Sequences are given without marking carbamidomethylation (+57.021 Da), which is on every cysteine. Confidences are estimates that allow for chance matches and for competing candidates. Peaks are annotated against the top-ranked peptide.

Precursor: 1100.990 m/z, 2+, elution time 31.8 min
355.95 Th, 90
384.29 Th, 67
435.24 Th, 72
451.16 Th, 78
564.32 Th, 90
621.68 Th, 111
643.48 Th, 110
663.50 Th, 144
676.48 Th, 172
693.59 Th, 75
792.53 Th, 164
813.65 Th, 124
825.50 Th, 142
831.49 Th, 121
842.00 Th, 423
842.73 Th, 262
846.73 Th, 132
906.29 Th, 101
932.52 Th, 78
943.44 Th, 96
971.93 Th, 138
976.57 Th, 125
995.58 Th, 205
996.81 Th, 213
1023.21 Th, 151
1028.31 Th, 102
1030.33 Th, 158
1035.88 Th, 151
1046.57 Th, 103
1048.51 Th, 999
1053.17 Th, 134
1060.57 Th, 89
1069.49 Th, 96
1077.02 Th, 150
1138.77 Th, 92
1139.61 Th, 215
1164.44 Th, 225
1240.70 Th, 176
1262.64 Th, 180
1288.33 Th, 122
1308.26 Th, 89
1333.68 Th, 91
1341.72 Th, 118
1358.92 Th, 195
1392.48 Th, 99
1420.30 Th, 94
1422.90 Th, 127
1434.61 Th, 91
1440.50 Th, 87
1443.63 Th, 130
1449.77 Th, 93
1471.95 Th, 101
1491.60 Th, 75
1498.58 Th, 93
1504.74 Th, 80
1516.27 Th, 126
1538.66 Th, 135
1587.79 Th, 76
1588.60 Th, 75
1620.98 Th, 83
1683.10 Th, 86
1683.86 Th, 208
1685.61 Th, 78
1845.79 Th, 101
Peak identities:
ion	m/z
y3+ +M[Oxidation]IR	435.24
y4+ +E	564.32
y5+ +V	663.50
y6+ +E	792.53
y10+	1240.70
y13+ +TDM	1587.79
y15+ +EE	1845.79
b13+	1538.66
b8-H2O+	943.44
b10-NH3+	1164.44
y13+ 13C	1588.60
Best match: QNLEETDMGYDLEVEM[Oxidation]IR (strong)
PTMs: oxidation on M16 | Calculated monoisotopic mass: 2199.9664 Da | Backbone bonds with an ion: 7 of 17 | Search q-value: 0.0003 | Organism: Eubacterium limosum | Stretches of unproven order: Q1-L3, T6-M8, G9-L12, M16-R18

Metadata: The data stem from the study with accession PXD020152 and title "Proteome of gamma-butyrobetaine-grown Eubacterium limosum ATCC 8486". The sample comes from Eubacterium limosum. Conditions of this sample: strain: ATCC 8486; genome: CP019962.1; material: cells; treatment: gamma-butyrobetaine as growth substrate; dose: 50 mM; medium: defined anaerobic low salt medium. Protein digestion was performed with trypsin. Recorded on Orbitrap Fusion. Fragments were measured at unit resolution, so match them within 0.5 m/z.